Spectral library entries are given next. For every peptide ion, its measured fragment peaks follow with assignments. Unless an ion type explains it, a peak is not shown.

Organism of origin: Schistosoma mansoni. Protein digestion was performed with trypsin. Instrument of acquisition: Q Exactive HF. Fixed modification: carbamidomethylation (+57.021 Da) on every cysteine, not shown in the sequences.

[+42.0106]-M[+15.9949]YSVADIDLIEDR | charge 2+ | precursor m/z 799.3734
136.075;24 = imm(Y),
175.119;38 = y1,
190.053;100 = b1,
199.180;6 = internal-LI-28,
227.175;13 = internal-LI,
251.102;7 = internal-YS,
353.115;10 = b2,
422.137;19 = b3-18,
521.207;13 = b4-18,
645.354;32 = y5,
760.385;19 = y6,
873.466;19 = y7,
988.493;14 = y8,
1059.527;69 = y9
Reliability: 0.99

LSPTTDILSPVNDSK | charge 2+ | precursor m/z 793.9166
129.102;19 = y1-18,
130.086;5 = y1-17,
147.112;5 = y1,
157.097;3 = internal-SP-28,
171.113;11 = internal-PT-28,
173.128;6 = a2,
181.097;4 = internal-PT-18,
185.092;6 = internal-SP,
197.128;3 = internal-PV,
199.107;21 = internal-PT,
201.123;3 = b2,
234.144;15 = y2,
415.181;53 = internal-PTTD,
426.198;15 = internal-PVND,
463.213;20 = y4,
500.271;13 = b5,
528.267;12 = internal-PTTDI,
597.292;4 = b6-18,
659.333;90 = y6,
746.366;100 = y7,
859.448;86 = y8,
972.539;20 = y9,
1087.560;28 = y10,
1188.603;54 = y11,
1289.654;19 = y12,
1386.707;10 = y13
Reliability: 0.99